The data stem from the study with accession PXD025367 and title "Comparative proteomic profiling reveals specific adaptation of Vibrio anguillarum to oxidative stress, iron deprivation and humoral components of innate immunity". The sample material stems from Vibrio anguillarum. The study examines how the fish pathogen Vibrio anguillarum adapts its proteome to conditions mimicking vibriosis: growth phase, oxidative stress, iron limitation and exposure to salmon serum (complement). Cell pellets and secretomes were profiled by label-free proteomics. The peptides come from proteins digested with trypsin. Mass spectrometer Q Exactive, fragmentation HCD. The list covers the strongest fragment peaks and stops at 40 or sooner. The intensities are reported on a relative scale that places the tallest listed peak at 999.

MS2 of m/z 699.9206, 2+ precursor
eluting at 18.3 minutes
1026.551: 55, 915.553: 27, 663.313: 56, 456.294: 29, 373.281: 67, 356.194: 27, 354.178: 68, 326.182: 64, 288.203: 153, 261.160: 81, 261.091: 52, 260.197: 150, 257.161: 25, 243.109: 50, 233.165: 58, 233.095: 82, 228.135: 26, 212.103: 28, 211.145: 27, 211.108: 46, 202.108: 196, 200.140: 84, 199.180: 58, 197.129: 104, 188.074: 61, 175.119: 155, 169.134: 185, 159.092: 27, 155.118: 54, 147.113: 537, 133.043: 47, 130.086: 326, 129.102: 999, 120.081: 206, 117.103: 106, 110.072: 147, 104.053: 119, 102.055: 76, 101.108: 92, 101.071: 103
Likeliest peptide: KAGNIAAEGTILIK, 90%
Mods: none
Formula: C62H111N17O19
Precursor error: +1.7 ppm
Matched intensity: 53%
Backbone bonds with an ion: 6 of 13
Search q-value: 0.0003
Ion assignments: 101.108 is a1; 102.055 is imm. E; 129.102 is y1-H2O; 130.086 is y1-NH3; 147.113 is y1; 200.140 is b2; 243.109 is int(AGN); 257.161 is b3; 260.197 is y2; 354.178 is b4-NH3; 356.194 is int(AGNI); 373.281 is y3; 915.553 is y9; 1026.551 is b11